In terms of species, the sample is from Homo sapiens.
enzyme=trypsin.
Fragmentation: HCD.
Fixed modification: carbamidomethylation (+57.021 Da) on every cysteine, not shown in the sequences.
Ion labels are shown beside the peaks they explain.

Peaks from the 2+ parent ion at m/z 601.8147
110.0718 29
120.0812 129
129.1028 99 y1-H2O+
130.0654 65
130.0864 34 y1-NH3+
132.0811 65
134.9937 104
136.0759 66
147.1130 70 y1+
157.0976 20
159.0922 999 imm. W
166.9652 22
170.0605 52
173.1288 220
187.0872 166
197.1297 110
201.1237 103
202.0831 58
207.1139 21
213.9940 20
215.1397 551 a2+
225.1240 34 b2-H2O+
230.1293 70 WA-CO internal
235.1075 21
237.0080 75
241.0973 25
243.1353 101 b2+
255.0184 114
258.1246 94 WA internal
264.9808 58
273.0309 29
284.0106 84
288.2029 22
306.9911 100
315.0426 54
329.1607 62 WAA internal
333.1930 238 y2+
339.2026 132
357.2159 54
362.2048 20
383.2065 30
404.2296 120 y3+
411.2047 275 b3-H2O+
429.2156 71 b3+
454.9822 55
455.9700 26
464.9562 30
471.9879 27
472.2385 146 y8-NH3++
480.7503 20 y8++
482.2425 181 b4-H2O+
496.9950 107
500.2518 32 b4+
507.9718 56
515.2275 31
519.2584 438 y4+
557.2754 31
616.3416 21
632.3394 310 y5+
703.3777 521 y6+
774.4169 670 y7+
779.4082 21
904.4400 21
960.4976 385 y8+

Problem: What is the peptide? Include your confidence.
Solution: ELWAALN[Deamidated]AWK - 0.99

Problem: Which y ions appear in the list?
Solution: y1, y2, y3, y4, y5, y6, y7 and y8.

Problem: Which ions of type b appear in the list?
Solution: b2, b3 and b4.

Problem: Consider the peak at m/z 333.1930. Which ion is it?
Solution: The signal at m/z 333.1930 is annotated y2+: the last 2 residues (WK), charge 1+.

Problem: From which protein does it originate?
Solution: Grancalcin (GCA, P28676), residues 116 to 125.